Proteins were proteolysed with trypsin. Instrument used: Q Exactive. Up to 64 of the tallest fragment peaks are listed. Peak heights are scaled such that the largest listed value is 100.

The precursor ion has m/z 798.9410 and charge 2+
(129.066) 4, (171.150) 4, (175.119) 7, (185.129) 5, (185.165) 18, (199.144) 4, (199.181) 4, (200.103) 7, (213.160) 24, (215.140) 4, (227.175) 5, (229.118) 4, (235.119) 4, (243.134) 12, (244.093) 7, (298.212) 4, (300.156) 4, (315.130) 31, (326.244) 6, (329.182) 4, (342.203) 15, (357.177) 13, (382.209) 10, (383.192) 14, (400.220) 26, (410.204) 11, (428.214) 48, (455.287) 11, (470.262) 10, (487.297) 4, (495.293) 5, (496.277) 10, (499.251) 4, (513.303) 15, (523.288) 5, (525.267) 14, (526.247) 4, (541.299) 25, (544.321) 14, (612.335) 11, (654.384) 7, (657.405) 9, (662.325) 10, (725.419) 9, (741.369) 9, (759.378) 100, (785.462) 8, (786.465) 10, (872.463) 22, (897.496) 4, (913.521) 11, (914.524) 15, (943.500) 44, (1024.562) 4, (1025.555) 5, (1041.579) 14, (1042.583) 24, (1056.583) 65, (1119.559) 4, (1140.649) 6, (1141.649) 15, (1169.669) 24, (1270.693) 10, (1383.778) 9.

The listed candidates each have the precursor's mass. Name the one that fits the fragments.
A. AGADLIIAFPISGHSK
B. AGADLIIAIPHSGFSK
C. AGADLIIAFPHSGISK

The answer is B, AGADLIIAIPHSGFSK. The matched b and y ions number 11 for A, 14 for B and 11 for C.

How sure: 0.99
Peak annotations: b2 129.07 | internal IA 185.13 | internal LI-CO 199.18 | b3 200.10 | internal LI 227.18 | internal DL 229.12 | internal PH 235.12 | internal GAD 244.09 | internal IIA 298.21 | internal ADL 300.16 | b4 315.13 | internal DLI 342.20 | internal GADL 357.18 | a5 400.22 | b5-H2O 410.20 | b5 428.21 | a6 513.30 | b6-H2O 523.29 | y5 525.27 | internal PHSGF 526.25 | b6 541.30 | b7 654.38 | y6 662.33 | b8 725.42 | y7-H2O 741.37 | y7 759.38 | y8 872.46 | y9 943.50 | y10 1056.58 | y11 1169.67
Probably mixed in: LVLEVQQQLGGGVVR [z=2] - y1 175.12 | b2 213.16 | b3 326.24 | b4 455.29 | y5 487.30 | y6 544.32 | y7 657.41 | y8 785.46 | y9 913.52 | y10 1041.58 | y11 1140.65